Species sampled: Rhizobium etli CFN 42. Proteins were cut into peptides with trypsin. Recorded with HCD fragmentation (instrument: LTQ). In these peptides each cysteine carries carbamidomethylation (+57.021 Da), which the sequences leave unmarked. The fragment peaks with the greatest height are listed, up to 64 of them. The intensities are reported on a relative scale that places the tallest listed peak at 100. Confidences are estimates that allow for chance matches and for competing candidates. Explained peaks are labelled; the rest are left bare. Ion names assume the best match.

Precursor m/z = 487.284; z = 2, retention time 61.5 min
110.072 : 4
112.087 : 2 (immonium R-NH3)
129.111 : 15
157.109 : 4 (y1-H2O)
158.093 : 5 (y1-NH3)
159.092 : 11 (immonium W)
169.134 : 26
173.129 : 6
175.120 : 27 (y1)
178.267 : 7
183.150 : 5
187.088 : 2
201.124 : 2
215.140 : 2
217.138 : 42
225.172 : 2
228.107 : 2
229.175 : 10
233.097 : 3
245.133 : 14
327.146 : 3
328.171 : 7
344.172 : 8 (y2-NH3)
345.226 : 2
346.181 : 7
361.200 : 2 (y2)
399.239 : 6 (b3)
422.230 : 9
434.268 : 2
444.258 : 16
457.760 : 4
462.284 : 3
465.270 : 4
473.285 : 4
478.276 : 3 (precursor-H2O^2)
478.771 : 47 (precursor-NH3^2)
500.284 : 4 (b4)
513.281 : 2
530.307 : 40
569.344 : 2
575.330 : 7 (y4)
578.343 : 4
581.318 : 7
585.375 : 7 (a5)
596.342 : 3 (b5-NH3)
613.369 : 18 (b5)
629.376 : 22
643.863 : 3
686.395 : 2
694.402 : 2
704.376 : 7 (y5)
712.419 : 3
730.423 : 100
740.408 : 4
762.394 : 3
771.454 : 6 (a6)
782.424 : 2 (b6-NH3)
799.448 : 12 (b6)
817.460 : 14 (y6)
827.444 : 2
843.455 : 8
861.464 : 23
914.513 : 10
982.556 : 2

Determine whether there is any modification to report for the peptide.
No modification to report.

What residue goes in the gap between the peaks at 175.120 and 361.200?
Subtraction gives 186.080, which matches the residue mass of tryptophan (W) (186.079).

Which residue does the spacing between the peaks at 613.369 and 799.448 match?
The distance between the peaks is 186.079, which fits the residue mass of tryptophan (W), 186.079.

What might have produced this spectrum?
RIETIWR
Assignment confidence: 99%
Apparently also in the isolation window: IMTVGQAVR (2+), giving 245.133 = b2; 345.226 = y3; 346.181 = b3; 473.285 = y4; 530.307 = y5; 629.376 = y6; 730.423 = y7; 861.464 = y8